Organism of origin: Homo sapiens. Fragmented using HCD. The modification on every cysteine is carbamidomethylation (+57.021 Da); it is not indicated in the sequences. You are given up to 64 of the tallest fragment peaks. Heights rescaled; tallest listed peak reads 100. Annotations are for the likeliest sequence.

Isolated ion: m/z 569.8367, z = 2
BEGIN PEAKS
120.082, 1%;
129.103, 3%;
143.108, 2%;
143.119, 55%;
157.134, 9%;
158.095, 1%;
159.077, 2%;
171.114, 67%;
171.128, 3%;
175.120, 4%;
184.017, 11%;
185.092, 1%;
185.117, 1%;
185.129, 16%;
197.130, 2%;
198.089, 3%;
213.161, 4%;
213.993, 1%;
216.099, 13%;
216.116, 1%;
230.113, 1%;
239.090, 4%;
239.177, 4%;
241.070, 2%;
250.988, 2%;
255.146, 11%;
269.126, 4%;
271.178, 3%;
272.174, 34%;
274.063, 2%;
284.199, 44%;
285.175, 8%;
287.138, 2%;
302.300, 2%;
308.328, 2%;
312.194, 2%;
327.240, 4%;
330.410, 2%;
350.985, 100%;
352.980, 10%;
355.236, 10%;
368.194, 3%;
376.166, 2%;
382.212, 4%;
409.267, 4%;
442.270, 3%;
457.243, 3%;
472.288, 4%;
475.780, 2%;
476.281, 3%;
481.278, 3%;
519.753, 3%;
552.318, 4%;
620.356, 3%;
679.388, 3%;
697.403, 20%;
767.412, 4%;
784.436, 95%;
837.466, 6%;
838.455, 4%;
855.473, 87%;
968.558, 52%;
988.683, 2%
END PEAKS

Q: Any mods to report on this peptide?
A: Modifications to report: none.

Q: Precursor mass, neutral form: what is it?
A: The calculation (m/z − 1.00728) × 2 returns 1137.659 Da.

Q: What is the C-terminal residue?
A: Arginine (R)

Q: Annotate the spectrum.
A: 143.119: a2+, 157.134: internal LA-CO, 158.095: y1-NH3+, 159.077: internal AS, 171.114: b2+, 175.120: y1+, 185.092: internal PS, 185.129: internal LA, 198.089: internal SQ-H2O, 213.161: internal VL, 216.099: internal SQ, 255.146: y2-NH3+, 269.126: internal ASQ-H2O, 272.174: y2+, 284.199: b3+, 285.175: y5++, 287.138: internal ASQ, 327.240: a4+, 355.236: b4+, 442.270: b5+, 472.288: y4+, 475.780: y9-H2O++, 552.318: b6-H2O+, 679.388: y6-H2O+, 697.403: y6+, 767.412: y7-NH3+, 784.436: y7+, 837.466: y8-H2O+, 855.473: y8+, 968.558: y9+

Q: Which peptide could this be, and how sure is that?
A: AVLASQPSIPR
Posterior probability: 0.99

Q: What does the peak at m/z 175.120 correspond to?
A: Identity of m/z 175.120: y1+ - the last residue (R), charge 1+.